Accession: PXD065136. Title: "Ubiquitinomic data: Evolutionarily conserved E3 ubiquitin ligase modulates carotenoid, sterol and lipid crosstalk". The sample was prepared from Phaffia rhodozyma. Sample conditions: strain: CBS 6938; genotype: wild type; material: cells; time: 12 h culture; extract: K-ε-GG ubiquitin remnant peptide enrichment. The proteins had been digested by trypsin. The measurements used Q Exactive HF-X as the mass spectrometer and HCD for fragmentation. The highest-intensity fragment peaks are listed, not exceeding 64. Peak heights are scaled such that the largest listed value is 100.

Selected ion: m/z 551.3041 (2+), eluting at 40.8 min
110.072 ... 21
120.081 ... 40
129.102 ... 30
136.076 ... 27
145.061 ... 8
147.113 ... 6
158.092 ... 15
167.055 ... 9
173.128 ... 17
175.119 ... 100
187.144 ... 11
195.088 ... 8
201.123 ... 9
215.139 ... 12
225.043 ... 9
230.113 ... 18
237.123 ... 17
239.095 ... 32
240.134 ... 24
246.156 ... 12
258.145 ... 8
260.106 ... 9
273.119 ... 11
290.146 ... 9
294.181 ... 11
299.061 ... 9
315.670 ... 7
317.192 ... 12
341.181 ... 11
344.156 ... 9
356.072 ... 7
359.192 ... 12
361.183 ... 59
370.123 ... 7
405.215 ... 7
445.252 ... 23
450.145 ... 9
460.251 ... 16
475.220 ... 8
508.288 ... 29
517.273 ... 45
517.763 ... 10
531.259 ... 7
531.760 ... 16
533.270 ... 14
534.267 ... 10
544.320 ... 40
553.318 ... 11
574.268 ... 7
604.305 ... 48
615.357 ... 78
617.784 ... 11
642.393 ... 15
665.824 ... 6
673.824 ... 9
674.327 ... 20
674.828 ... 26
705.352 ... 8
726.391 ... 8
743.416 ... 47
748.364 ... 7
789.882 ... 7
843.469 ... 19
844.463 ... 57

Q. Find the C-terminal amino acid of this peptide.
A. R, that is, arginine.

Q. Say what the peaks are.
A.
- y(1) +R, 175.119
- y(2) +A, 246.156
- y(3) +A, 317.192
- y(4) +Q, 445.252
- y(5) +V, 544.320
- y(6) +A, 615.357
- y(7) +Q, 743.416
- y(8) +T, 844.463
- b(2) +GS, 145.061
- b(3) +I, 258.145
- b(4) +T, 359.192
- y(1)-NH3, 158.092
- y(7)-NH3, 726.391
- b(3)-H2O, 240.134
- b(4)-H2O, 341.181

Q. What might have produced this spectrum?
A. GSITQAVQAAR
Reliability: very high, 99%

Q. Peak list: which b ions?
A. b2, b3 and b4.

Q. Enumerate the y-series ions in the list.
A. y1, y2, y3, y4, y5, y6, y7 and y8.

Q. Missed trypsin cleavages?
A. No, none.